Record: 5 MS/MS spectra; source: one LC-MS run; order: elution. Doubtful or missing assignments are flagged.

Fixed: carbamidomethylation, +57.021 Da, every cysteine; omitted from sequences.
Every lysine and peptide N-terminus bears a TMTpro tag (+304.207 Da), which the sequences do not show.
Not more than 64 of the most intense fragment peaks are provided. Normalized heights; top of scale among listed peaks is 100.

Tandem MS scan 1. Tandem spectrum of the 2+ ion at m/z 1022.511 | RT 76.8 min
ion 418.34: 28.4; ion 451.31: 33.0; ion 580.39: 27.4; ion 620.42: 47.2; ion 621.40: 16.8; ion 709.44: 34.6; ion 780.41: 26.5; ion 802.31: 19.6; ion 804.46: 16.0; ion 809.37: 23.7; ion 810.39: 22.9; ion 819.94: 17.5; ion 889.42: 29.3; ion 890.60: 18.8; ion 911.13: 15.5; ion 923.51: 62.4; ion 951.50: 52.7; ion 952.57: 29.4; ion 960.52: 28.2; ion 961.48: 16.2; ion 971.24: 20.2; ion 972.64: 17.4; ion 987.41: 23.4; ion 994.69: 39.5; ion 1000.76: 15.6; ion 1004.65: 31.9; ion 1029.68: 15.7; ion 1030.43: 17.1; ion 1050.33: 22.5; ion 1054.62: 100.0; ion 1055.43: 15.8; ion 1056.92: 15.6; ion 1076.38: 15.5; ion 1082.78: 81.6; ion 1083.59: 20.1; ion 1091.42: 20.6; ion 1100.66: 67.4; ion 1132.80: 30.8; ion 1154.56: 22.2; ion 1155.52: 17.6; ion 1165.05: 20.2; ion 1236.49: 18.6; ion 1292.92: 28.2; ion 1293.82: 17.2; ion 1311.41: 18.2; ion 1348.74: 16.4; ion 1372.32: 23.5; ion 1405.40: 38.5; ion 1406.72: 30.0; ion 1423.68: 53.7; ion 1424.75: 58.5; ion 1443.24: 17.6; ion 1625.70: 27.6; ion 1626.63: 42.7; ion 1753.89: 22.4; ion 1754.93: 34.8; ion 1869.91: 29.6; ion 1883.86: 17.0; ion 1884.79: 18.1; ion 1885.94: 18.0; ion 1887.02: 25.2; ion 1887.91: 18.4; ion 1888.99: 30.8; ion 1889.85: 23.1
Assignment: ISDFGQMASGLNIDDR isolated at M+1
Match confidence: 0.90
Calculated monoisotopic mass: 2042.0063 Da
Protein match: Microtubule-associated protein 2 (MAP2, P11137)
Ions assigned:
ion 418.34: 28.4 [b1]; ion 451.31: 33.0 [none]; ion 580.39: 27.4 [none]; ion 620.42: 47.2 [b3]; ion 621.40: 16.8 [b3 iso1]; ion 709.44: 34.6 [none]; ion 780.41: 26.5 [none]; ion 802.31: 19.6 [y7]; ion 804.46: 16.0 [y15-H2O(2+)]; ion 809.37: 23.7 [none]; ion 810.39: 22.9 [none]; ion 819.94: 17.5 [none]; ion 889.42: 29.3 [y8]; ion 890.60: 18.8 [y8 iso1]; ion 911.13: 15.5 [none]; ion 923.51: 62.4 [none]; ion 951.50: 52.7 [none]; ion 952.57: 29.4 [b6]; ion 960.52: 28.2 [y9]; ion 961.48: 16.2 [y9 iso1]; ion 971.24: 20.2 [none]; ion 972.64: 17.4 [none]; ion 987.41: 23.4 [none]; ion 994.69: 39.5 [none]; ion 1000.76: 15.6 [none]; ion 1004.65: 31.9 [none]; ion 1029.68: 15.7 [none]; ion 1030.43: 17.1 [none]; ion 1050.33: 22.5 [none]; ion 1054.62: 100.0 [none]; ion 1055.43: 15.8 [none]; ion 1056.92: 15.6 [none]; ion 1076.38: 15.5 [none]; ion 1082.78: 81.6 [none]; ion 1083.59: 20.1 [b7]; ion 1091.42: 20.6 [y10]; ion 1100.66: 67.4 [none]; ion 1132.80: 30.8 [none]; ion 1154.56: 22.2 [b8]; ion 1155.52: 17.6 [b8 iso1]; ion 1165.05: 20.2 [none]; ion 1236.49: 18.6 [none]; ion 1292.92: 28.2 [none]; ion 1293.82: 17.2 [none]; ion 1311.41: 18.2 [none]; ion 1348.74: 16.4 [none]; ion 1372.32: 23.5 [none]; ion 1405.40: 38.5 [none]; ion 1406.72: 30.0 [y13-NH3]; ion 1423.68: 53.7 [y13]; ion 1424.75: 58.5 [y13 iso1]; ion 1443.24: 17.6 [none]; ion 1625.70: 27.6 [y15]; ion 1626.63: 42.7 [none]; ion 1753.89: 22.4 [b14]; ion 1754.93: 34.8 [none]; ion 1869.91: 29.6 [none]; ion 1883.86: 17.0 [none]; ion 1884.79: 18.1 [none]; ion 1885.94: 18.0 [none]; ion 1887.02: 25.2 [none]; ion 1887.91: 18.4 [none]; ion 1888.99: 30.8 [none]; ion 1889.85: 23.1 [none]

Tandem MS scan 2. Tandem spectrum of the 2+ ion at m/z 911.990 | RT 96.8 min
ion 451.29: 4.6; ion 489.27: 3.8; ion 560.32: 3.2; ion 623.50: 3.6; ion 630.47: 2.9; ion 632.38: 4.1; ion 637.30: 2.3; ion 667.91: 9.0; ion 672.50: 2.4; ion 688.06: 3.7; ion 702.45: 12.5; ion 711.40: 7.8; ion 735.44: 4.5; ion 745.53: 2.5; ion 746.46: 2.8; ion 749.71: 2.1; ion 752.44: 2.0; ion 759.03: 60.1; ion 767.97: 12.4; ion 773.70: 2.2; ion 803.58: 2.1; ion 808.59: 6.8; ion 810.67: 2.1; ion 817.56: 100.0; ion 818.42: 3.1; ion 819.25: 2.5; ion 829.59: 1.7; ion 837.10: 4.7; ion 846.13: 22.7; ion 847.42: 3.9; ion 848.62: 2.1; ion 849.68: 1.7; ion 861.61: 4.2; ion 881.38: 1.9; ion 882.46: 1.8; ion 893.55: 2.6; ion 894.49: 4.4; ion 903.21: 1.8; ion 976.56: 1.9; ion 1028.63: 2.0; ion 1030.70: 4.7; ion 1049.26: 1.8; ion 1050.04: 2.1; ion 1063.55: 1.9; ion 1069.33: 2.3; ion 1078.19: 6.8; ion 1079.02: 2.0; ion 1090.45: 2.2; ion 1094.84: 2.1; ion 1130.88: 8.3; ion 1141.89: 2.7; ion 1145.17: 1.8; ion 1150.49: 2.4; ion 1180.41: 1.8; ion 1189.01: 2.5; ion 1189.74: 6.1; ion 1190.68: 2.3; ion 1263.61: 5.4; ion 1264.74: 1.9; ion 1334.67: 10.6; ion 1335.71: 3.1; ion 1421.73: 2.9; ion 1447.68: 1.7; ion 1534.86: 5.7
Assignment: ALGSDLDSSLASLVGN
Match confidence: 0.90
Calculated monoisotopic mass: 1821.9645 Da
Protein match: Clathrin coat assembly protein AP180 (SNAP91, O60641)
Ions assigned:
ion 451.29: 4.6 [none]; ion 489.27: 3.8 [none]; ion 560.32: 3.2 [y6]; ion 623.50: 3.6 [none]; ion 630.47: 2.9 [none]; ion 632.38: 4.1 [none]; ion 637.30: 2.3 [none]; ion 667.91: 9.0 [none]; ion 672.50: 2.4 [none]; ion 688.06: 3.7 [none]; ion 702.45: 12.5 [none]; ion 711.40: 7.8 [none]; ion 735.44: 4.5 [none]; ion 745.53: 2.5 [none]; ion 746.46: 2.8 [none]; ion 749.71: 2.1 [none]; ion 752.44: 2.0 [none]; ion 759.03: 60.1 [none]; ion 767.97: 12.4 [none]; ion 773.70: 2.2 [none]; ion 803.58: 2.1 [none]; ion 808.59: 6.8 [none]; ion 810.67: 2.1 [none]; ion 817.56: 100.0 [none]; ion 818.42: 3.1 [none]; ion 819.25: 2.5 [none]; ion 829.59: 1.7 [none]; ion 837.10: 4.7 [none]; ion 846.13: 22.7 [none]; ion 847.42: 3.9 [y9]; ion 848.62: 2.1 [none]; ion 849.68: 1.7 [none]; ion 861.61: 4.2 [b6]; ion 881.38: 1.9 [none]; ion 882.46: 1.8 [none]; ion 893.55: 2.6 [none]; ion 894.49: 4.4 [none]; ion 903.21: 1.8 [none]; ion 976.56: 1.9 [b7]; ion 1028.63: 2.0 [none]; ion 1030.70: 4.7 [none]; ion 1049.26: 1.8 [none]; ion 1050.04: 2.1 [none]; ion 1063.55: 1.9 [b8]; ion 1069.33: 2.3 [none]; ion 1078.19: 6.8 [none]; ion 1079.02: 2.0 [none]; ion 1090.45: 2.2 [none]; ion 1094.84: 2.1 [none]; ion 1130.88: 8.3 [none]; ion 1141.89: 2.7 [none]; ion 1145.17: 1.8 [none]; ion 1150.49: 2.4 [b9]; ion 1180.41: 1.8 [none]; ion 1189.01: 2.5 [none]; ion 1189.74: 6.1 [none]; ion 1190.68: 2.3 [none]; ion 1263.61: 5.4 [b10]; ion 1264.74: 1.9 [b10 iso1]; ion 1334.67: 10.6 [y14 or b11]; ion 1335.71: 3.1 [none]; ion 1421.73: 2.9 [b12]; ion 1447.68: 1.7 [none]; ion 1534.86: 5.7 [b13]

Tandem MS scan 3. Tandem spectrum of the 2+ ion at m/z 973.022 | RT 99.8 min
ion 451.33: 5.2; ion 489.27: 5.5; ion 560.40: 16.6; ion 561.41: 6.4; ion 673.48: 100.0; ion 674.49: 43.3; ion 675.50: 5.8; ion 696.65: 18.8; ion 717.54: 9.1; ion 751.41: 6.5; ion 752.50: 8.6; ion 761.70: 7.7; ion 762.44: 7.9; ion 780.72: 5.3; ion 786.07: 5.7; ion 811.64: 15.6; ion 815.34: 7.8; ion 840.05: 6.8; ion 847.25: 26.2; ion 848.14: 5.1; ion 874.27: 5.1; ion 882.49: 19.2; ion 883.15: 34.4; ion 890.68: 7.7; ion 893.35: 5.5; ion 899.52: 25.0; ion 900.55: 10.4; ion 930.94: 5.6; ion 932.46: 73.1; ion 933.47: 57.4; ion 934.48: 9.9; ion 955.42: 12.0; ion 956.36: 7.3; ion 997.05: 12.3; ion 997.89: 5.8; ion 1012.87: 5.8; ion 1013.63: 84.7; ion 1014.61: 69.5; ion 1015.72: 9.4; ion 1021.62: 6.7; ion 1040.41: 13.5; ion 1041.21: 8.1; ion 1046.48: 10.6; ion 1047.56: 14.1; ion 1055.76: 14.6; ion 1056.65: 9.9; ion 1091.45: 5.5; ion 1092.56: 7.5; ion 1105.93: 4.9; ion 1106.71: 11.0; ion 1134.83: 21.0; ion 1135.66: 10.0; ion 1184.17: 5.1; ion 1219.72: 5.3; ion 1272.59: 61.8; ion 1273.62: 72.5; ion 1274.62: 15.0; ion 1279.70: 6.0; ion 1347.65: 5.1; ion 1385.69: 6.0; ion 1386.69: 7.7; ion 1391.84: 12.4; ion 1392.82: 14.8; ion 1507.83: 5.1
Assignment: LAALPENPPAIDWAY
Match confidence: 0.85
Calculated monoisotopic mass: 1944.0318 Da
Protein match: ATP synthase peripheral stalk subunit d, mitochondrial (ATP5PD, O75947)
Ions assigned:
ion 451.33: 5.2 [none]; ion 489.27: 5.5 [b2]; ion 560.40: 16.6 [b3]; ion 561.41: 6.4 [b3 iso1]; ion 673.48: 100.0 [b4]; ion 674.49: 43.3 [b4 iso1]; ion 675.50: 5.8 [none]; ion 696.65: 18.8 [none]; ion 717.54: 9.1 [none]; ion 751.41: 6.5 [none]; ion 752.50: 8.6 [b5-H2O]; ion 761.70: 7.7 [none]; ion 762.44: 7.9 [none]; ion 780.72: 5.3 [none]; ion 786.07: 5.7 [none]; ion 811.64: 15.6 [none]; ion 815.34: 7.8 [none]; ion 840.05: 6.8 [none]; ion 847.25: 26.2 [none]; ion 848.14: 5.1 [none]; ion 874.27: 5.1 [none]; ion 882.49: 19.2 [none]; ion 883.15: 34.4 [none]; ion 890.68: 7.7 [none]; ion 893.35: 5.5 [none]; ion 899.52: 25.0 [b6]; ion 900.55: 10.4 [b6 iso1]; ion 930.94: 5.6 [none]; ion 932.46: 73.1 [y8]; ion 933.47: 57.4 [none]; ion 934.48: 9.9 [none]; ion 955.42: 12.0 [none]; ion 956.36: 7.3 [none]; ion 997.05: 12.3 [none]; ion 997.89: 5.8 [none]; ion 1012.87: 5.8 [none]; ion 1013.63: 84.7 [b7]; ion 1014.61: 69.5 [b7 iso1]; ion 1015.72: 9.4 [none]; ion 1021.62: 6.7 [none]; ion 1040.41: 13.5 [none]; ion 1041.21: 8.1 [none]; ion 1046.48: 10.6 [y9]; ion 1047.56: 14.1 [none]; ion 1055.76: 14.6 [none]; ion 1056.65: 9.9 [none]; ion 1091.45: 5.5 [none]; ion 1092.56: 7.5 [b8-H2O]; ion 1105.93: 4.9 [none]; ion 1106.71: 11.0 [none]; ion 1134.83: 21.0 [none]; ion 1135.66: 10.0 [none]; ion 1184.17: 5.1 [none]; ion 1219.72: 5.3 [none]; ion 1272.59: 61.8 [y11]; ion 1273.62: 72.5 [none]; ion 1274.62: 15.0 [none]; ion 1279.70: 6.0 [none]; ion 1347.65: 5.1 [none]; ion 1385.69: 6.0 [y12]; ion 1386.69: 7.7 [none]; ion 1391.84: 12.4 [b11]; ion 1392.82: 14.8 [none]; ion 1507.83: 5.1 [none]

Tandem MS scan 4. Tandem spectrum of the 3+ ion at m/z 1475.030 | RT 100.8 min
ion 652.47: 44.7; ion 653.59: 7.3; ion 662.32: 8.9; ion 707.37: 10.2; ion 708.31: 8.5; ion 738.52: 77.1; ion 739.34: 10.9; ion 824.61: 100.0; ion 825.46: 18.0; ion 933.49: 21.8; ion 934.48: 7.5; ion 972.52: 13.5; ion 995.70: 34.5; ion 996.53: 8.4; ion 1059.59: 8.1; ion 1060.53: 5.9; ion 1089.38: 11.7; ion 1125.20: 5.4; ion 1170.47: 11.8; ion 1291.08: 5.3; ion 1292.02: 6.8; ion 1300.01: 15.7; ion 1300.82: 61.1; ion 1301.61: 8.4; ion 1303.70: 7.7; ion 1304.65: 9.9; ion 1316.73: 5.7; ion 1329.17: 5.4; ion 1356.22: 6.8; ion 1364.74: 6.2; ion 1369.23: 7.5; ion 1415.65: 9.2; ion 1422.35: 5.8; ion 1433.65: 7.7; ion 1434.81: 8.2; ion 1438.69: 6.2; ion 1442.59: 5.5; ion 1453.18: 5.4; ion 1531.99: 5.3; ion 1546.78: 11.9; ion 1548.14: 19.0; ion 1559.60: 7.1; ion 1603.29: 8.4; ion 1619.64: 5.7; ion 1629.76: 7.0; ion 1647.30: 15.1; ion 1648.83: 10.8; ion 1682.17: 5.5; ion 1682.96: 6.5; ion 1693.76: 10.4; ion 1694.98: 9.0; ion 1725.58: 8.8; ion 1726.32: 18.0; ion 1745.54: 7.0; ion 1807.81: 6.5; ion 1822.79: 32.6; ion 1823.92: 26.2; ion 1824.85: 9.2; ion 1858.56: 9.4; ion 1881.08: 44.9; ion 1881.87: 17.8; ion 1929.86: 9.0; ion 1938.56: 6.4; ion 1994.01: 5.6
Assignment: LEDFYSASSELFEPYYGEGGIDGDGDITRPENISAFR isolated at M+2
Match confidence: 0.85
Calculated monoisotopic mass: 4420.0620 Da
Protein match: Cap-specific mRNA (nucleoside-2'-O-)-methyltransferase 1 (CMTR1, Q8N1G2)
Ions assigned:
ion 652.47: 44.7 [y11(2+)]; ion 653.59: 7.3 [none]; ion 662.32: 8.9 [b3]; ion 707.37: 10.2 [y6]; ion 708.31: 8.5 [none]; ion 738.52: 77.1 [y13(2+)]; ion 739.34: 10.9 [none]; ion 824.61: 100.0 [y15(2+)]; ion 825.46: 18.0 [none]; ion 933.49: 21.8 [y8]; ion 934.48: 7.5 [y8 iso1]; ion 972.52: 13.5 [b5]; ion 995.70: 34.5 [y19(2+)]; ion 996.53: 8.4 [none]; ion 1059.59: 8.1 [b6]; ion 1060.53: 5.9 [b6 iso1]; ion 1089.38: 11.7 [none]; ion 1125.20: 5.4 [none]; ion 1170.47: 11.8 [y22(2+)]; ion 1291.08: 5.3 [y24-H2O(2+)]; ion 1292.02: 6.8 [none]; ion 1300.01: 15.7 [y24(2+)]; ion 1300.82: 61.1 [none]; ion 1301.61: 8.4 [none]; ion 1303.70: 7.7 [y11]; ion 1304.65: 9.9 [b9]; ion 1316.73: 5.7 [none]; ion 1329.17: 5.4 [none]; ion 1356.22: 6.8 [none]; ion 1364.74: 6.2 [y25(2+)]; ion 1369.23: 7.5 [none]; ion 1415.65: 9.2 [b10-H2O]; ion 1422.35: 5.8 [none]; ion 1433.65: 7.7 [b10]; ion 1434.81: 8.2 [b10 iso1]; ion 1438.69: 6.2 [none]; ion 1442.59: 5.5 [none]; ion 1453.18: 5.4 [none]; ion 1531.99: 5.3 [none]; ion 1546.78: 11.9 [b11]; ion 1548.14: 19.0 [none]; ion 1559.60: 7.1 [none]; ion 1603.29: 8.4 [none]; ion 1619.64: 5.7 [none]; ion 1629.76: 7.0 [y15-H2O]; ion 1647.30: 15.1 [none]; ion 1648.83: 10.8 [none]; ion 1682.17: 5.5 [none]; ion 1682.96: 6.5 [none]; ion 1693.76: 10.4 [b12]; ion 1694.98: 9.0 [none]; ion 1725.58: 8.8 [y32(2+)]; ion 1726.32: 18.0 [none]; ion 1745.54: 7.0 [none]; ion 1807.81: 6.5 [none]; ion 1822.79: 32.6 [b13]; ion 1823.92: 26.2 [b13 iso1]; ion 1824.85: 9.2 [none]; ion 1858.56: 9.4 [none]; ion 1881.08: 44.9 [none]; ion 1881.87: 17.8 [none]; ion 1929.86: 9.0 [none]; ion 1938.56: 6.4 [none]; ion 1994.01: 5.6 [none]

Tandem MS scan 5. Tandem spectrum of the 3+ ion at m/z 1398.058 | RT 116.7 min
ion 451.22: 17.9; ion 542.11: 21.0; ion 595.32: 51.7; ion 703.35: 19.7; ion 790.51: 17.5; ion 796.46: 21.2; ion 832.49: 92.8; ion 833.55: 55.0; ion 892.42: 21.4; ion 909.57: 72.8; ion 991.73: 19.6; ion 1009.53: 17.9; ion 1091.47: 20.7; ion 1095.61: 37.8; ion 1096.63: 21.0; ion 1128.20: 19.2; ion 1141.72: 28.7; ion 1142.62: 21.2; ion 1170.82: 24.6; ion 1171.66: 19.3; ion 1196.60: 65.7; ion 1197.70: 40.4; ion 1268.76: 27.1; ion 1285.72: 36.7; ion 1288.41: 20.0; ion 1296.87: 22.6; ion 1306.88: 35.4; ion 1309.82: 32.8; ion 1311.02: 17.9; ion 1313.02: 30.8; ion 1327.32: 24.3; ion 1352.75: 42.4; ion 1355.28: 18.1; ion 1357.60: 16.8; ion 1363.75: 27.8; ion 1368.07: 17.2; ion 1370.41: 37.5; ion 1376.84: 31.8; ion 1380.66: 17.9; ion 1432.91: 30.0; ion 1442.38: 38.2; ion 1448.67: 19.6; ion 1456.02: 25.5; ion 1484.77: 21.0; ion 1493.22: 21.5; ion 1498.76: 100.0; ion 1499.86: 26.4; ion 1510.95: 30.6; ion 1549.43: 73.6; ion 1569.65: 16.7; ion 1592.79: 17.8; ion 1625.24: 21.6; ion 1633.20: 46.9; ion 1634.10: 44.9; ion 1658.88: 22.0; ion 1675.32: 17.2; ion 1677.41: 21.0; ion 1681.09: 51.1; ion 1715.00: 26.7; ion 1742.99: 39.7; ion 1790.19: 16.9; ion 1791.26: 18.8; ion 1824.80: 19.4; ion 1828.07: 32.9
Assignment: WLVEPQIDDPNSNLEEAIN[Deamidated]EAEAITSVNSLGSK
Match confidence: 0.40
Lower-ranked matches: WLVEPQIDDPNSN[Deamidated]LEEAINEAEAITSVNSLGSK 0.25; WLVEPQIDDPN[Deamidated]SNLEEAINEAEAITSVNSLGSK 0.25
These differ only in where the modification sits.
Protein match: Endonuclease domain-containing 1 protein (ENDOD1, O94919)
Ions assigned (best match):
ion 451.22: 17.9 [y1]; ion 542.11: 21.0 [none]; ion 595.32: 51.7 [y3]; ion 703.35: 19.7 [b3]; ion 790.51: 17.5 [none]; ion 796.46: 21.2 [none]; ion 832.49: 92.8 [b4]; ion 833.55: 55.0 [b4 iso1]; ion 892.42: 21.4 [y6-NH3]; ion 909.57: 72.8 [y6]; ion 991.73: 19.6 [none]; ion 1009.53: 17.9 [none]; ion 1091.47: 20.7 [none]; ion 1095.61: 37.8 [y8]; ion 1096.63: 21.0 [y8 iso1]; ion 1128.20: 19.2 [b17(2+)]; ion 1141.72: 28.7 [none]; ion 1142.62: 21.2 [none]; ion 1170.82: 24.6 [b7]; ion 1171.66: 19.3 [b7 iso1]; ion 1196.60: 65.7 [y9]; ion 1197.70: 40.4 [y9 iso1]; ion 1268.76: 27.1 [b8-NH3]; ion 1285.72: 36.7 [b8]; ion 1288.41: 20.0 [none]; ion 1296.87: 22.6 [none]; ion 1306.88: 35.4 [b20(2+)]; ion 1309.82: 32.8 [y10]; ion 1311.02: 17.9 [y10 iso1]; ion 1313.02: 30.8 [none]; ion 1327.32: 24.3 [none]; ion 1352.75: 42.4 [none]; ion 1355.28: 18.1 [none]; ion 1357.60: 16.8 [none]; ion 1363.75: 27.8 [y11-NH3]; ion 1368.07: 17.2 [none]; ion 1370.41: 37.5 [none]; ion 1376.84: 31.8 [none]; ion 1380.66: 17.9 [y11]; ion 1432.91: 30.0 [none]; ion 1442.38: 38.2 [b23(2+)]; ion 1448.67: 19.6 [none]; ion 1456.02: 25.5 [none]; ion 1484.77: 21.0 [none]; ion 1493.22: 21.5 [none]; ion 1498.76: 100.0 [b24(2+)]; ion 1499.86: 26.4 [none]; ion 1510.95: 30.6 [none]; ion 1549.43: 73.6 [b25(2+)]; ion 1569.65: 16.7 [none]; ion 1592.79: 17.8 [b26(2+)]; ion 1625.24: 21.6 [none]; ion 1633.20: 46.9 [none]; ion 1634.10: 44.9 [none]; ion 1658.88: 22.0 [none]; ion 1675.32: 17.2 [none]; ion 1677.41: 21.0 [none]; ion 1681.09: 51.1 [y29(2+)]; ion 1715.00: 26.7 [none]; ion 1742.99: 39.7 [b29(2+)]; ion 1790.19: 16.9 [none]; ion 1791.26: 18.8 [none]; ion 1824.80: 19.4 [none]; ion 1828.07: 32.9 [b31(2+)]

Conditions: Sample from Homo sapiens. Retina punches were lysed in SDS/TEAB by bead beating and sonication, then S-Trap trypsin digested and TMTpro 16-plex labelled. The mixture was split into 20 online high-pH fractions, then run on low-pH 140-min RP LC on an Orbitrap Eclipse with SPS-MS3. The sample: material: retina (macular punch inferior to fovea); mixed in multiplex: post-mortem interval 12 h and 18 h, 7 donors; fraction: high pH fraction 26% acetonitrile. Protease: trypsin. Recorded with CID fragmentation (instrument: Orbitrap Eclipse). Low-resolution MS/MS; allow 0.5 m/z on fragment masses.